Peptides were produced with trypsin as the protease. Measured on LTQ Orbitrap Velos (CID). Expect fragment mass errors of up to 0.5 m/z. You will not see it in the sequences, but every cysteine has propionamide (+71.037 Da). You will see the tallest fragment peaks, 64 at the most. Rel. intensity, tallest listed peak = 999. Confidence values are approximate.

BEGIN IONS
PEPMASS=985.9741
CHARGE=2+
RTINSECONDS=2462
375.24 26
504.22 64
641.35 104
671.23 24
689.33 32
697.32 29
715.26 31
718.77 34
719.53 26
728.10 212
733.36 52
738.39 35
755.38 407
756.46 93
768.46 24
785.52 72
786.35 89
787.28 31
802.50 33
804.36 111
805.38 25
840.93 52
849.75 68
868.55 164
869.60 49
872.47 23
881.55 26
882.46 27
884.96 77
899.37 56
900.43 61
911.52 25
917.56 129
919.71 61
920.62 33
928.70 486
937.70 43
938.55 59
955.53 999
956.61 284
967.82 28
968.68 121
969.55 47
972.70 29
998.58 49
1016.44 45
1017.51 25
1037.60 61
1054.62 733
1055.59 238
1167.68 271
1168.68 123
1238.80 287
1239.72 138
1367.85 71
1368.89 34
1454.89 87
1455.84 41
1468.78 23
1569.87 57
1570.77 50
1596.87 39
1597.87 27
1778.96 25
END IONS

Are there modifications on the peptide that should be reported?
No, none to report.

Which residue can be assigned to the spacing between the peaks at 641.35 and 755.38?
Gap 114.03: asparagine (N), residue mass 114.04.

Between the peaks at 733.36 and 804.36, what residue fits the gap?
A residue mass of 71.04, that of alanine (A), matches the observed gap of 71.00.

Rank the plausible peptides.
1. DSAQDSEAIVSINHEVTR | firm

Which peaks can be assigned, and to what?
375.24 (y3) | 504.22 (y4) | 641.35 (y5) | 715.26 (b7-H2O) | 728.10 (y13++) | 733.36 (b7) | 738.39 (y6-NH3) | 755.38 (y6) | 756.46 (y6 isotope) | 785.52 (y14++) | 786.35 (b8-H2O) | 804.36 (b8) | 805.38 (b8 isotope) | 868.55 (y7) | 869.60 (y7 isotope) | 884.96 (y16++) | 899.37 (b9-H2O) | 900.43 (b9-NH3) | 917.56 (b9) | 928.70 (y17++) | 938.55 (y8-NH3) | 955.53 (y8) | 956.61 (y8 isotope) | 998.58 (b10-H2O) | 1016.44 (b10) | 1017.51 (b10 isotope) | 1037.60 (y9-NH3) | 1054.62 (y9) | 1055.59 (y9 isotope) | 1167.68 (y10) | 1168.68 (y10 isotope) | 1238.80 (y11) | 1239.72 (y11 isotope) | 1367.85 (y12) | 1368.89 (y12 isotope) | 1454.89 (y13) | 1455.84 (y13 isotope) | 1569.87 (y14) | 1570.77 (y14 isotope) | 1596.87 (b15) | 1597.87 (b15 isotope) | 1778.96 (b17-H2O)

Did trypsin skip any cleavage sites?
Missed sites: 0.

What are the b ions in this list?
b7, b8, b9, b10 and b15.